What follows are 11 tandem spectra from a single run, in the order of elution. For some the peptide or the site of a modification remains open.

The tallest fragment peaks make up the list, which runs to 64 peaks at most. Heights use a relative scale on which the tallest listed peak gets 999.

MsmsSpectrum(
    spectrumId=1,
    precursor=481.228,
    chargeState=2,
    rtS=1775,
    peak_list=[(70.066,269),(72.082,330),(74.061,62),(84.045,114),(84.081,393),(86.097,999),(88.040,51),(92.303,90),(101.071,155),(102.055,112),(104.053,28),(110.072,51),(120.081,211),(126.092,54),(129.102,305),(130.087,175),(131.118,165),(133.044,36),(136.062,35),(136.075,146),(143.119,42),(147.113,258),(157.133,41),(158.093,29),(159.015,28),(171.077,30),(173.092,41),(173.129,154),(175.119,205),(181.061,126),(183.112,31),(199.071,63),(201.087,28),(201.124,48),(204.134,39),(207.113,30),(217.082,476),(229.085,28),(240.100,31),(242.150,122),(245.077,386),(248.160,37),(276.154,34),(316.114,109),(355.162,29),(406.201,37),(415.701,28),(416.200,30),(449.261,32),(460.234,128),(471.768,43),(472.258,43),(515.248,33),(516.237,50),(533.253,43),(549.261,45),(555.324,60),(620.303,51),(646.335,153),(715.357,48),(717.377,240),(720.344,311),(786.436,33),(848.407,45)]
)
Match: DEALQEEK, probability 98%
Explained intensity: 53%
Stretches of unproven order: D1-E2, Q5-E6
Peak identities:
147.113 y1
276.154 y2
533.253 y4
646.335 y5
717.377 y6
245.077 b2
316.114 b3
129.102 y1-H2O
130.087 y1-NH3
515.248 y4-H2O
516.237 y4-NH3
88.040 a1
217.082 a2
84.045 imm(E-H2O)
84.081 imm(K-NH3)
86.097 imm(L/I)
101.071 imm(Q)
102.055 imm(E)

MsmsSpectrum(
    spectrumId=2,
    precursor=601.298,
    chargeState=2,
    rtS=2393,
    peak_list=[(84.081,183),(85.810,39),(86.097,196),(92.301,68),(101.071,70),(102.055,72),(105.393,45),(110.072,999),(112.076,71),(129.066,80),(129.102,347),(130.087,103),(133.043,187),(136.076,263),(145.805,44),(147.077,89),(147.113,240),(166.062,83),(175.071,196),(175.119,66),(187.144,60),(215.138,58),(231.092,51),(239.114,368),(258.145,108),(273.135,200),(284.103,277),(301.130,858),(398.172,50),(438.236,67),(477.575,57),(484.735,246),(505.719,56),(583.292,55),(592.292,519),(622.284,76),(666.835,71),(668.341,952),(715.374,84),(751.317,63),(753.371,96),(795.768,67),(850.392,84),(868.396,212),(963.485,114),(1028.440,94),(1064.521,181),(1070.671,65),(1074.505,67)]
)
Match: HTLVETMNEK, probability 99%
Explained intensity: 42%
Stretches of unproven order: T6-E9
Peak identities:
147.113 y1
622.284 y5
751.317 y6
850.392 y7
963.485 y8
1064.521 y9
239.114 b2
129.102 y1-H2O
130.087 y1-NH3
258.145 y2-H2O
592.292 prec-H2O 2+
84.081 imm(K-NH3)
86.097 imm(L/I)
102.055 imm(E)
110.072 imm(H)

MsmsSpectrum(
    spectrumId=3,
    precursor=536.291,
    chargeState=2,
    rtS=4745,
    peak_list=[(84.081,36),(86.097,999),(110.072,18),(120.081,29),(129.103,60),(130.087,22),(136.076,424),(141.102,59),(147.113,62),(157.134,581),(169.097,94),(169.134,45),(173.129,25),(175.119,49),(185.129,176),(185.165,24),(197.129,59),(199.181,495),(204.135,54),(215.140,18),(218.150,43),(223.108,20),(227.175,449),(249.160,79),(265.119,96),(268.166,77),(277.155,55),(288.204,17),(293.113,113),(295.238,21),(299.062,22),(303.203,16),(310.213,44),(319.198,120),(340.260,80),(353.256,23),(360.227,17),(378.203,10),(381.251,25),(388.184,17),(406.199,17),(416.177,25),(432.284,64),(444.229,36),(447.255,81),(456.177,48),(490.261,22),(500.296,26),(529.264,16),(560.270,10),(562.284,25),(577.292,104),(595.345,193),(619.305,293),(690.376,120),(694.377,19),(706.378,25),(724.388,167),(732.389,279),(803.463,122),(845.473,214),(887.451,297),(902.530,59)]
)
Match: ALYEYLTAK, probability 99%
Explained intensity: 55%
Stretches of unproven order: A1-L2
Peak identities:
147.113 y1
218.150 y2
319.198 y3
432.284 y4
595.345 y5
724.388 y6
887.451 y7
444.229 y7 2+
185.129 b2
129.103 y1-H2O
130.087 y1-NH3
706.378 y6-H2O
157.134 a2
197.129 internal LT-H2O
215.140 internal LT
249.160 internal LY-CO
265.119 internal YE-CO
277.155 internal LY
293.113 internal YE
378.203 internal YLT
388.184 internal LYE-H2O
406.199 internal LYE
456.177 internal YEY
84.081 imm(K-NH3)
86.097 imm(L/I)
136.076 imm(Y)

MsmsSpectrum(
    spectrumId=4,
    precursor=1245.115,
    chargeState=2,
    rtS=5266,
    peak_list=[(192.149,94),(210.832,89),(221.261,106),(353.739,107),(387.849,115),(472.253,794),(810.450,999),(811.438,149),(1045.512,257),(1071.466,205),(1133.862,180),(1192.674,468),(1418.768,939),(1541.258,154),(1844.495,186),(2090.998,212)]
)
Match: ALSQPEDGSGEPEPLTAPLQPEAR, probability 60%
Peak identities:
472.253 y4
810.450 y7
1192.674 y11
1418.768 y13
1045.512 y20 2+
1071.466 b11

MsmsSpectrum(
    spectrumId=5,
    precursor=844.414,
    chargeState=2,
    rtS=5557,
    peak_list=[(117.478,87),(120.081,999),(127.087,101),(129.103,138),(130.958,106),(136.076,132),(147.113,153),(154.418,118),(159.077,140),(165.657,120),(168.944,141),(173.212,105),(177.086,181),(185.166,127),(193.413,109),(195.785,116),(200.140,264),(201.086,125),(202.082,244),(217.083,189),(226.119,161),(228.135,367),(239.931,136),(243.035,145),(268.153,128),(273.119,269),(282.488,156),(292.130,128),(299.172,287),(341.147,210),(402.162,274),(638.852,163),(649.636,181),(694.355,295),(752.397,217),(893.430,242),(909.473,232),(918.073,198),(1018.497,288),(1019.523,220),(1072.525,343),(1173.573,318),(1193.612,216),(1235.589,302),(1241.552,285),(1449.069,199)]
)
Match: SNAEITYTLFGSGAEK, probability 90%
Explained intensity: 33%
Stretches of unproven order: S1-N2, T8-E15
Peak identities:
147.113 y1
909.473 y9
1072.525 y10
1173.573 y11
202.082 b2
273.119 b3
402.162 b4
129.103 y1-H2O
292.130 internal FGS
120.081 imm(F)
136.076 imm(Y)

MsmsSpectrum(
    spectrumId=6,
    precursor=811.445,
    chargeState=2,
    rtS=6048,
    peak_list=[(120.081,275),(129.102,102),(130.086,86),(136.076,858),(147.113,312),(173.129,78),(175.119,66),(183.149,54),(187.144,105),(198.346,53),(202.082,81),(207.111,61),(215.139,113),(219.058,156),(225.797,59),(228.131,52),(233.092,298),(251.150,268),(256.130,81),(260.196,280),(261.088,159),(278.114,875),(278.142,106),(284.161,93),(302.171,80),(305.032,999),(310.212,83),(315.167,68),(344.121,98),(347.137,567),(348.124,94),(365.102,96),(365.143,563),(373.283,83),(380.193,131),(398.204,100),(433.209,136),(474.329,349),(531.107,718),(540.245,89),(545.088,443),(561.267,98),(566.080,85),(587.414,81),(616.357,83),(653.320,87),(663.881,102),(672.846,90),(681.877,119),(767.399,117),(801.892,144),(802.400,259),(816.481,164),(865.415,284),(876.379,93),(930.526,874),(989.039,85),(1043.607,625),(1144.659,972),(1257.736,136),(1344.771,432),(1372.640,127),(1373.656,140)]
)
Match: YNSLTINNDITLLK, probability 99%
Explained intensity: 58%
Stretches of unproven order: Y1-N2, N8-D9
Peak identities:
147.113 y1
260.196 y2
373.283 y3
474.329 y4
587.414 y5
816.481 y7
930.526 y8
1043.607 y9
1144.659 y10
1257.736 y11
1344.771 y12
278.114 b2
365.143 b3
129.102 y1-H2O
130.086 y1-NH3
663.881 y12-H2O 2+
261.088 b2-NH3
347.137 b3-H2O
348.124 b3-NH3
561.267 b5-H2O
187.144 internal LT-CO
202.082 internal NS
215.139 internal LT
284.161 internal SLT-H2O
302.171 internal SLT
315.167 internal NSL
344.121 internal NND
136.076 imm(Y)

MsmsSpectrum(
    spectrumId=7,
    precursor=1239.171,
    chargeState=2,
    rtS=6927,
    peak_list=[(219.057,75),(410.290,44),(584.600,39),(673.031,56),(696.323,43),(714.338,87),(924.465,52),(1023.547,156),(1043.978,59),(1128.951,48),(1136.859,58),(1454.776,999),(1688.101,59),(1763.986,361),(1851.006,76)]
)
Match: GIEGAQASPLVPGAGEIINTDNIIK, probability 60%
Peak identities:
1454.776 y14
1763.986 y17
1851.006 y18
714.338 b8
924.465 b10
1023.547 b11
696.323 b8-H2O

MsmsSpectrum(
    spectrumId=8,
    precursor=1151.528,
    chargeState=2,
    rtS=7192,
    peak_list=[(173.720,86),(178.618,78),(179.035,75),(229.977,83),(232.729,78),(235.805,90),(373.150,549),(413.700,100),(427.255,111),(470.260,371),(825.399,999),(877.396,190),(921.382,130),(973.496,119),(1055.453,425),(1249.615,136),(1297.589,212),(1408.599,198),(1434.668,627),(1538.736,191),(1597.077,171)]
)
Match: AWDIDYLQEIDDPEEPEPK, probability 90%
Explained intensity: 62%
Stretches of unproven order: A1-D3, I4-Y6, E9-I10, P13-E15, P16-K19
Peak identities:
470.260 y4
825.399 y7
1055.453 y9
1297.589 y11
1538.736 y13
373.150 b3
877.396 b7
1408.599 y12-NH3

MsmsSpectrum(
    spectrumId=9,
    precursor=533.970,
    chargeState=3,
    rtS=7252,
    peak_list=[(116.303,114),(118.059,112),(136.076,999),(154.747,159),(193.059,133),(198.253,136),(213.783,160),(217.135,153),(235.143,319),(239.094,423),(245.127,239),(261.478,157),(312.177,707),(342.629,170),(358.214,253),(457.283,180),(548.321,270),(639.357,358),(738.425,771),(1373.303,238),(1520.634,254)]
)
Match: VYELPFIVVLDHR, probability 90%
Explained intensity: 65%
Stretches of unproven order: V1-L4, P5-I7, V9-D11, H12-R13
Peak identities:
312.177 y2
639.357 y5
738.425 y6
548.321 y9 2+
245.127 b2-H2O
235.143 a2
358.214 internal LPF
457.283 internal PFIV
136.076 imm(Y)

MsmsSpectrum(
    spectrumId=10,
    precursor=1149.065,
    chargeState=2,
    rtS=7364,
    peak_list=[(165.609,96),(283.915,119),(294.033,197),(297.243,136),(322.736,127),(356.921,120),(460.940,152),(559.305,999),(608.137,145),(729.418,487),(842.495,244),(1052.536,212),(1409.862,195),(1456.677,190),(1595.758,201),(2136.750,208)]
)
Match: ILSPEYC[Carbamidomethyl]WDYQIGLPSDIK, probability 60%
Peak identities:
559.305 y5
729.418 y7
842.495 y8

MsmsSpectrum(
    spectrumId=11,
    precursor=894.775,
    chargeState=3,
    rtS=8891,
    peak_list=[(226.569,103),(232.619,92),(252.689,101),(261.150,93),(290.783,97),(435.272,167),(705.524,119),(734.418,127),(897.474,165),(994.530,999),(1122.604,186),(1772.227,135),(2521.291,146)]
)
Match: GMLDIGDESLTDLEAQPYEAVFLR, probability 60%
Peak identities:
435.272 y3
734.418 y6
897.474 y7
994.530 y8
1122.604 y9

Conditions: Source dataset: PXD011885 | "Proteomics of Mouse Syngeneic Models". The sample originates from Mus musculus. Ten commonly used mouse syngeneic tumor models were characterised by proteomics, alongside genomics and transcriptomics, to compare them with human tumors for immuno-oncology model selection. Cells grown in vitro and tumors grown in immunocompetent strain-matched mice were split into membrane-enriched and soluble fractions. These runs are membrane fractions, one per model. Lysis in 100 mM sodium carbonate; 20,000 g pellet as membrane fraction solubilised in RIPA; FASP digestion with trypsin/LysC; nano-LC C18 EASY-Spray column on Q Exactive, label-free (LFQ). Recorded for this sample: strain: EMT6; tumor type: breast cancer; extract: membrane-enriched fraction. Digested with trypsin. The measurements used Q Exactive as the mass spectrometer and HCD for fragmentation.